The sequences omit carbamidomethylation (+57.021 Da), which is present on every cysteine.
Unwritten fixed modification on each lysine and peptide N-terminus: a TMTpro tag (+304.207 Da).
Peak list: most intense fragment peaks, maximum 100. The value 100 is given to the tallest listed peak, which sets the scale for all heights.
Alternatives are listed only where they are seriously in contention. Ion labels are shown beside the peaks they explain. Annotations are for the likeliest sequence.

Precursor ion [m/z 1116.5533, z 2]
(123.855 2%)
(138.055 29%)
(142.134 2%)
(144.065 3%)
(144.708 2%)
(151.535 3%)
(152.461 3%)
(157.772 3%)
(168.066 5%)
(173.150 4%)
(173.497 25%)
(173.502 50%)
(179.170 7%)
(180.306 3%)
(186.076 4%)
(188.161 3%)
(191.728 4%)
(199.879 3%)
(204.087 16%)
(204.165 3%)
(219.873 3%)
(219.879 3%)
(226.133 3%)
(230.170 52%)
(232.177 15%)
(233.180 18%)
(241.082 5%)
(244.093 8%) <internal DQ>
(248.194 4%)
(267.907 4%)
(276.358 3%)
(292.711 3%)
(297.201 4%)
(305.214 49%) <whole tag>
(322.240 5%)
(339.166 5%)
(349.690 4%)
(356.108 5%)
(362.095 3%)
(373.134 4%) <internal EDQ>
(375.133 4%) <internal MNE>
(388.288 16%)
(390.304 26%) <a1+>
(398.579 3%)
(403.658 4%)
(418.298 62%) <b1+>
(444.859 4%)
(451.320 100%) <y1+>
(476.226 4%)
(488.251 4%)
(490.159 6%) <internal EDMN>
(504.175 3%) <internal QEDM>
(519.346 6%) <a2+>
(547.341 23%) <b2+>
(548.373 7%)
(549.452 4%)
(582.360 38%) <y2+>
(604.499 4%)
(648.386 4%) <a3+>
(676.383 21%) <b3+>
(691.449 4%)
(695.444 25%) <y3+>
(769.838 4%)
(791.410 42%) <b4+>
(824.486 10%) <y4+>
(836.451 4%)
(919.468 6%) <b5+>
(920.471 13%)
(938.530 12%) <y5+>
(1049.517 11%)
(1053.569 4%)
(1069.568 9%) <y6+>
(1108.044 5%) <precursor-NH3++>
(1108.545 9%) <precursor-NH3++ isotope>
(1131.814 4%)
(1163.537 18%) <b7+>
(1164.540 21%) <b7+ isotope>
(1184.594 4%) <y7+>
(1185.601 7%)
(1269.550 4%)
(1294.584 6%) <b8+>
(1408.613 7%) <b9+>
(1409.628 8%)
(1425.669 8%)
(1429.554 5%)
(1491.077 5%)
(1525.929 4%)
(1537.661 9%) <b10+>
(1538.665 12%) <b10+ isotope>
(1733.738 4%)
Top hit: LEEDQEDMNELMK
P(correct): 99%
PTMs: only the fixed ones; Molecular formula: C81[13C]14H156N18[15N]4O34S2; Precursor mass error: -1.2 ppm; Intensity explained: 55%; Backbone bonds with an ion: 12 of 12; Taxon: Rattus norvegicus

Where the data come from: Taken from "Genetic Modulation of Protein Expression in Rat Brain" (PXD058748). organism=Rattus norvegicus. Recorded for this sample: material: whole brain. Cleavage enzyme: trypsin. Fragment spectra were generated by HCD and measured on Orbitrap Fusion.